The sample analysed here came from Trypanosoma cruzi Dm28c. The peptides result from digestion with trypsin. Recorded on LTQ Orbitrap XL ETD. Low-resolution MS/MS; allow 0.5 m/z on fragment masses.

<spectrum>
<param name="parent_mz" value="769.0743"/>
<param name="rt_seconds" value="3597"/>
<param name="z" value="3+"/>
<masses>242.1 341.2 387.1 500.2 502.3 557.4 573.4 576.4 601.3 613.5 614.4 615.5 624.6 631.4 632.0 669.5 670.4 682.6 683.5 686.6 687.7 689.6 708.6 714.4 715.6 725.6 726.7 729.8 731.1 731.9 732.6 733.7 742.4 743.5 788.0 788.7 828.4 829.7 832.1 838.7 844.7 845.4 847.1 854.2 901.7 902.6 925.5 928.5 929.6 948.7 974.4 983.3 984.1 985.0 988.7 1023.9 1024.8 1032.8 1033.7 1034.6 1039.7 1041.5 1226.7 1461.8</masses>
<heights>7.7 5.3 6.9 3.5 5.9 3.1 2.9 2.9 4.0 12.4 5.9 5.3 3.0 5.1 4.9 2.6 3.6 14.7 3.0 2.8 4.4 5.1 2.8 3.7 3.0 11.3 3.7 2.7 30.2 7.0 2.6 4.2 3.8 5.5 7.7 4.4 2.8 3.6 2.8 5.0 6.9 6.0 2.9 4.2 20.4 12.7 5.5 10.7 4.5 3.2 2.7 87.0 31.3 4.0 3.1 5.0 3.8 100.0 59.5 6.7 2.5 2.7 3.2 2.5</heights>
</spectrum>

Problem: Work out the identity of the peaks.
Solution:
y17++ 1032.8
y16++ 983.3
y12++ 731.1
y15++ 901.7
y11++ 682.6
y5 613.5
y18-H2O+++ or y6-NH3 725.6
y7 928.5
y13++ 788.0
b2 242.1
y14++ 844.7
b7 845.4
y5 isotope 614.4
b8-NH3 925.5
b3 341.2
b12++ 689.6
y7 isotope 929.6
y6 742.4
b6-NH3 714.4
y10 1226.7
b14++ 847.1
y8 1041.5

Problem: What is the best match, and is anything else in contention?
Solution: LQVYNLNPHANIWEPLVER - 99%

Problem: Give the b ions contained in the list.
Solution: b2, b3, b7, b12 and b14.

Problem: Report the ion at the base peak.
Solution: The signal at m/z 1032.8 is annotated y17++: the last 17 residues (VYNLNPHANIWEPLVER), charge 2+.

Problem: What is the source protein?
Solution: Vacuolar protein sorting-associated protein 13 VPS13 adaptor binding domain-containing protein (TCDM_08061, V5AT23), residues 747 to 765.